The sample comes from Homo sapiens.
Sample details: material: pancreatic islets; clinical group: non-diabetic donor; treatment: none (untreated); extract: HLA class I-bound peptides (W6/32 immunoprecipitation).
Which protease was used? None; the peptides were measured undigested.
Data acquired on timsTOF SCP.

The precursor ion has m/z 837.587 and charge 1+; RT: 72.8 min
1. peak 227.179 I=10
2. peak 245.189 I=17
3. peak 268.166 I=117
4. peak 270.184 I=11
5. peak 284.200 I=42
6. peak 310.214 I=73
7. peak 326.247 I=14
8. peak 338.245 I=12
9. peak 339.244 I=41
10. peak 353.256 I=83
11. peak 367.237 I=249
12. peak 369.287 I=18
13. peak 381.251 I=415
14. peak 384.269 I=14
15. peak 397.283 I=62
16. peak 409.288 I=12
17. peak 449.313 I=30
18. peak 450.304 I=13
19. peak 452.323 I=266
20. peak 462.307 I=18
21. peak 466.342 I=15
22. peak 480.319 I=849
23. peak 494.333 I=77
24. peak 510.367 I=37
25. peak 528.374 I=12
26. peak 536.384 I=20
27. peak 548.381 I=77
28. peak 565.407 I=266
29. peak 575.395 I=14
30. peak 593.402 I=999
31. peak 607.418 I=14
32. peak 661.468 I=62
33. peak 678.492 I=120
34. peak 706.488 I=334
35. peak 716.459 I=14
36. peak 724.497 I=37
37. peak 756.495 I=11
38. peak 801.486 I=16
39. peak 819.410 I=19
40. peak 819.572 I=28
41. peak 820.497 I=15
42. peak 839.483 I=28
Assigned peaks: y2-18 227.179, y2 245.189, int VLA 284.200, b3 310.214, int VIL 326.247, a4 353.256, b4 381.251, int LAVI 397.283, a5 452.323, b5-18 462.307, b5 480.319, y5 528.374, a6 565.407, b6-18 575.395, b6 593.402, a7 678.492, b7 706.488, precursor-18 819.572
Peptide: PVLAVILI
Assignment confidence: weak
Not ruled out: LPVGLLLL - very weak; LVPVALII - very weak; LPVAVLLI - very weak
The evidence is split between these peptides.
Measured neutral mass: 836.580 Da